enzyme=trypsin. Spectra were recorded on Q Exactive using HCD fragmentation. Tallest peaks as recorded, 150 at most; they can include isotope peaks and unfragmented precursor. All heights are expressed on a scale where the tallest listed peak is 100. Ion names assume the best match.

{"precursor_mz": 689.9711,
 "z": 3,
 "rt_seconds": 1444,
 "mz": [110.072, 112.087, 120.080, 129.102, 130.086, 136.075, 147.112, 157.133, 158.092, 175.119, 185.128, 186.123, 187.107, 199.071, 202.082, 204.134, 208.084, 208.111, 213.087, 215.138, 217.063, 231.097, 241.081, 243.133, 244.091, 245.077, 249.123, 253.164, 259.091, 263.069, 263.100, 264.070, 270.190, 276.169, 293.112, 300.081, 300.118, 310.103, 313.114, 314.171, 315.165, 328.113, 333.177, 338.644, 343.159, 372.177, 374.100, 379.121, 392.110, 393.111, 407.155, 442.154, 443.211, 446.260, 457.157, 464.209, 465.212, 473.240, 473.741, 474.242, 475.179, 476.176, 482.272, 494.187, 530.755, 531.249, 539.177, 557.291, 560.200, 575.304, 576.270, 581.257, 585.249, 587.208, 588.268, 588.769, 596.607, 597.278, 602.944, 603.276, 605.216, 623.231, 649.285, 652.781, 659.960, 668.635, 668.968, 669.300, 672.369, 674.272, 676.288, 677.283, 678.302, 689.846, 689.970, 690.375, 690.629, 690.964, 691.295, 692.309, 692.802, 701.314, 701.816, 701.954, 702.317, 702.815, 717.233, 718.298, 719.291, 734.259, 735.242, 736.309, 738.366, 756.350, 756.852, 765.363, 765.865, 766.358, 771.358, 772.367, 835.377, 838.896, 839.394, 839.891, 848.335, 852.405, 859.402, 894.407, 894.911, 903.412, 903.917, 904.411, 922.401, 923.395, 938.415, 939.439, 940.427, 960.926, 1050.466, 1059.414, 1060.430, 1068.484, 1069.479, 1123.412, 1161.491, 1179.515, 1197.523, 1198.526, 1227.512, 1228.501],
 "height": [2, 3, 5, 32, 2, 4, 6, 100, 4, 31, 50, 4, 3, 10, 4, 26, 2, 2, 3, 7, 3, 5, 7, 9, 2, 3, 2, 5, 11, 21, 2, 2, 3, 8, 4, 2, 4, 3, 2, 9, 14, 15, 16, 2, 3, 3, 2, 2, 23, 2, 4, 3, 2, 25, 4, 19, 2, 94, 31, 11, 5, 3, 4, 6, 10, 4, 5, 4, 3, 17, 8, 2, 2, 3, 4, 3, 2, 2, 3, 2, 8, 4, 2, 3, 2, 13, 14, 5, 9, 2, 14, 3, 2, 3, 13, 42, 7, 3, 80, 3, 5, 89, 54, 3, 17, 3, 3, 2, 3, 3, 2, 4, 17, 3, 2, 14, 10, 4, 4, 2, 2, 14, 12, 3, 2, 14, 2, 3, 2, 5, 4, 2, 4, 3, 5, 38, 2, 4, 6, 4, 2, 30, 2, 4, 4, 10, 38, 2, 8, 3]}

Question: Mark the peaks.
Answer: 175.119 y1 +R, 464.209 y4 +SSD, 676.288 y6 +PD, 338.644 y6(2+), 473.240 y8(2+) +LR, 530.755 y9(2+) +D, 588.268 y10(2+) +D, 652.781 y11(2+) +E, 701.314 y12(2+) +P, 765.363 y13(2+) +K, 838.896 y14(2+) +F, 903.412 y15(2+) +E, 960.926 y16(2+) +D, 263.069 b2 +M[+15.9949]D, 392.110 b3 +E, 539.177 b4 +F, 1123.412 b9, 158.092 y1-17, 692.309 y12-18(2+), 692.802 y12-17(2+), 756.350 y13-18(2+), 894.407 y15-18(2+), 199.071 b2-64, 328.113 b3-64, 374.100 b3-18, 475.179 b4-64, 603.276 b5-64, 668.635 parent-64(3+), 689.970 parent(3+), 300.118 int PDS, 457.157 int PEDD, 482.272 int DLRP, 112.087 imm R-17, 120.080 imm F, 264.070 b2 isotope, 393.111 b3 isotope, 465.212 y4 isotope, 473.741 y8(2+) isotope, 474.242 y8(2+) 2nd isotope, 588.769 y10(2+) isotope, 668.968 parent-64(3+) isotope, 669.300 parent-64(3+) 2nd isotope, 701.816 y12(2+) isotope, 702.317 y12(2+) 2nd isotope, 702.815 y12(2+) 3rd isotope, 756.852 y13-18(2+) isotope, 765.865 y13(2+) isotope, 839.394 y14(2+) isotope, 839.891 y14(2+) 2nd isotope, 894.911 y15-18(2+) isotope, 903.917 y15(2+) isotope, 904.411 y15(2+) 2nd isotope

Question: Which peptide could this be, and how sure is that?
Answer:
1. M[+15.9949]DEFKPEDDLRPDSSDR: 0.99

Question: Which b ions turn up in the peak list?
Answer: b2, b3, b4 and b9.

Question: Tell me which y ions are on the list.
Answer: y1, y4, y6, y8, y9, y10, y11, y12, y13, y14, y15 and y16.

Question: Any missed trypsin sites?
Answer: No missed cleavages.